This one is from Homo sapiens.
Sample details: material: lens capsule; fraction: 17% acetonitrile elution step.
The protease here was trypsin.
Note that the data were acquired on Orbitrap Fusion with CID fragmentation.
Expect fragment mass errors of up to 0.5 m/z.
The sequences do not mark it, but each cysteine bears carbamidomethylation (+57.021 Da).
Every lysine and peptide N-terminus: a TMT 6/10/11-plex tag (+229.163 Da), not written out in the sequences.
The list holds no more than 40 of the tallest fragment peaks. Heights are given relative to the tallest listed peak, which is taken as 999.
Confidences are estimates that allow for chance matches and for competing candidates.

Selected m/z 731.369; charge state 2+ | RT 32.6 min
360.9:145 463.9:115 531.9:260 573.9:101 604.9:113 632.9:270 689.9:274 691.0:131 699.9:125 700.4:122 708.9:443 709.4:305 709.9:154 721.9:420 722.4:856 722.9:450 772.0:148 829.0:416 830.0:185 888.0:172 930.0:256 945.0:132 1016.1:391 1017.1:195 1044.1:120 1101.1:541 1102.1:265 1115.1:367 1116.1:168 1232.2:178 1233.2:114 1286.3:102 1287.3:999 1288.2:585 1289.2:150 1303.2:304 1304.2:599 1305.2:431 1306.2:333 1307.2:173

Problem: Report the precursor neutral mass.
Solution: It is 1460.723 Da, since (m/z − 1.00728) × 2 gives that value.

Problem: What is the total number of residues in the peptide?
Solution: 13 residues.

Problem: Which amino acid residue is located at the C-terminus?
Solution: Arginine, written R.

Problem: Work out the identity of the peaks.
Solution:
360.9 → b1
531.9 → b3
573.9 → y6
604.9 → a4
632.9 → b4
689.9 → b5
691.0 → b5 isotope
722.4 → p-H2O 2+
772.0 → y8
829.0 → y9
830.0 → y9 isotope
888.0 → b7
930.0 → y10
945.0 → b8
1016.1 → b9
1017.1 → b9 isotope
1044.1 → y11
1101.1 → y12
1102.1 → y12 isotope
1115.1 → b10
1116.1 → b10 isotope
1287.3 → b12
1288.2 → b12 isotope

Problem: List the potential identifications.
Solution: MGNTGPTGAVGDR
Estimated confidence: high, 99%
Alternatives: none

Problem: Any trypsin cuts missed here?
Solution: Missed sites: 0.